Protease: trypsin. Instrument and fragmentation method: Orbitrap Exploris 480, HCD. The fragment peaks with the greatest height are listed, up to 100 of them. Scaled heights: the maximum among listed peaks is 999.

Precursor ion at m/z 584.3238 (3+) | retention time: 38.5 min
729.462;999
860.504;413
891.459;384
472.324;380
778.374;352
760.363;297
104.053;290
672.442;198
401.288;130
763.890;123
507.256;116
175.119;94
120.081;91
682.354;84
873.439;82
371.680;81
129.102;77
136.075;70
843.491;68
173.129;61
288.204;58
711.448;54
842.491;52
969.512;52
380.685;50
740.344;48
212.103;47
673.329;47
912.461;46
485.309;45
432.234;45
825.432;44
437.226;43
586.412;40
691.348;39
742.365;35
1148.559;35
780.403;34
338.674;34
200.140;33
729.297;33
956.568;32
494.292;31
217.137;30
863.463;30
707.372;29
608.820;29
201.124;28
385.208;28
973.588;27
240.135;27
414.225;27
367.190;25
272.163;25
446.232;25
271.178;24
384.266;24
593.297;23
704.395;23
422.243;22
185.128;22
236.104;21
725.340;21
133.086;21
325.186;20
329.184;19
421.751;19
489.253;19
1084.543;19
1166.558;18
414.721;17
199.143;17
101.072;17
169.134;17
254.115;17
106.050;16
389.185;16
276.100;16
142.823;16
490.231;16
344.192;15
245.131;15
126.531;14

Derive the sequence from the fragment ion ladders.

The precursor appears at m/z 584.3238 with charge 3+; its neutral mass is 1749.950 Da.

The y ions, taken from the C-terminus, build up from water plus a proton (19.018):
y1 175.119: +156.101 = R
y2 288.204: +113.085 = L/I
y3 401.288: +113.084 = L/I
y4 472.324: +71.036 = A
y6 672.442: +200.118 = a gap that may be L/I + S, or T + V (this step gives no order)
y7 729.462: +57.020 = G
y8 860.504: +131.042 = M
y9 973.588: +113.084 = L/I
Subtract the last y ion from the whole peptide (MH+): 777.37 = a gap, not read here

b ladder, starting at 1.007 for a proton, read from the N-terminus:
b 344.192: +343.185 = a gap, not read here
b 507.256: +163.064 = Y
b 691.348: +184.092 = a gap that may be P + S (this step gives no order)
b 778.374: +87.026 = S
b 891.459: +113.085 = L/I
b 1166.558: +275.099 = a gap that may be M(+15.99) + Q (this step gives no order)

Given the precursor mass, the b ion at 1166.558 and the y ion at 672.442 break bonds that are 87.04 apart: S
Given the precursor mass, the b ion at 1166.558 and the y ion at 472.324 break bonds that are 113.08 apart: L/I

So far the sequence reads <343.185>Y<184.092>SLMGSLALLR, with masses in place of the unread parts. L is written for L/I.

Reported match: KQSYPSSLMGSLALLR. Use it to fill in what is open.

343.185: KQS, 343.186 by calculation
184.092: PS, 184.085 by calculation
Calculated mass 1749.945 Da; observed 1749.950 Da.

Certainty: almost certain
What each peak is: Imm-Q at 101.072, Imm-M at 104.053, b2-H2O++ at 120.081, Imm-Y at 136.075, internal SL-CO at 173.129, y1+ at 175.119, internal LA at 185.128, internal SL at 201.124, internal LM-CO at 217.137, b2-NH3+ at 240.135, internal LM at 245.131, y2-NH3+ at 271.178, internal SLA at 272.163, internal MGS at 276.100, y2+ at 288.204, internal GSLA at 329.184, b3+ at 344.192, b7-H2O++ at 380.685, internal PSSL at 385.208, internal SLMG at 389.185, y3+ at 401.288, y8-H2O++ at 421.751, y8-NH3++ at 422.243, b8-H2O++ at 437.226, b8++ at 446.232, y4+ at 472.324, b4-NH3+ at 490.231, b4+ at 507.256, y6+ at 672.442, b6-H2O+ at 673.329, b6+ at 691.348, y13++ at 704.395, y7-H2O+ at 711.448, y7+ at 729.462, b7-H2O+ at 760.363, b7+ at 778.374, y8-H2O+ at 842.491, y8+ at 860.504, a8+ at 863.463, b8+ at 891.459, y9-NH3+ at 956.568, y9+ at 973.588, b11+ at 1166.558